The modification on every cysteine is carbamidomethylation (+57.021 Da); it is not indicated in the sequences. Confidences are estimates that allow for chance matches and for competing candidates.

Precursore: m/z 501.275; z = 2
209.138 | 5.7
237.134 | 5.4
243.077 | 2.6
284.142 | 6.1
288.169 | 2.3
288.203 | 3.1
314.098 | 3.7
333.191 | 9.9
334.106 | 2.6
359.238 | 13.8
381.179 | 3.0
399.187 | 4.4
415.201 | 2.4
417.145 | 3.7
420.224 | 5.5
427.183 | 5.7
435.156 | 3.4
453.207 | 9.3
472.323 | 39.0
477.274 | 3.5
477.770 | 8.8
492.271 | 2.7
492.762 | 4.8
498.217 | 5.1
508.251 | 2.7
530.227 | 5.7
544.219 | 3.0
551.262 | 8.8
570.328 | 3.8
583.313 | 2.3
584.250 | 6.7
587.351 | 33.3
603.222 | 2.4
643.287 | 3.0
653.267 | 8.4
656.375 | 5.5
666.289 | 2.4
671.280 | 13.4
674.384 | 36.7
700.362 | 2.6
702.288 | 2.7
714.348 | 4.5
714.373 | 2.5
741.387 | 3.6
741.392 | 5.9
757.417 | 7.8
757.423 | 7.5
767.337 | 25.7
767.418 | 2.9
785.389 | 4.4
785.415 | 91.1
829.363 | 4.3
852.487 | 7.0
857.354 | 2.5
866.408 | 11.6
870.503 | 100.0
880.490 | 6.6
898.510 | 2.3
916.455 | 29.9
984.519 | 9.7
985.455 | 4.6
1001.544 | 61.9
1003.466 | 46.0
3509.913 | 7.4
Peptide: MSDPVLALR (0.99)
Share of listed intensity explained: 33% | Cleavages seen: 5 of 8 | Source protein: Lipoprotein-releasing system ATP-binding protein LolD 2 (lolD2, Q9A6Z7) | Location: 1-9 | Protein's organism: Caulobacter vibrioides | Precursor neutral mass: 1000.535 Da | Residues the ladder does not order: S2-D3, P4-V5, L8-R9
Peak identities: {"y2": 288.203, "y3": 359.238, "y4": 472.323, "y8": 870.503, "b3": 334.106, "b5": 530.227, "b7": 714.348, "y8-H2O": 852.487, "parent-H2O++": 492.271, "parent-NH3++": 492.762, "parent": 1001.544, "int SDPV": 399.187}

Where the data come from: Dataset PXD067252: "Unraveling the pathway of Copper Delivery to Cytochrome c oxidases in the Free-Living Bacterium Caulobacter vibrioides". The origin of the sample is Caulobacter vibrioides NA1000. Recorded for this sample: strain: NA1000; material: whole cells. The proteins underwent trypsin digestion. Spectra from timsTOF Pro.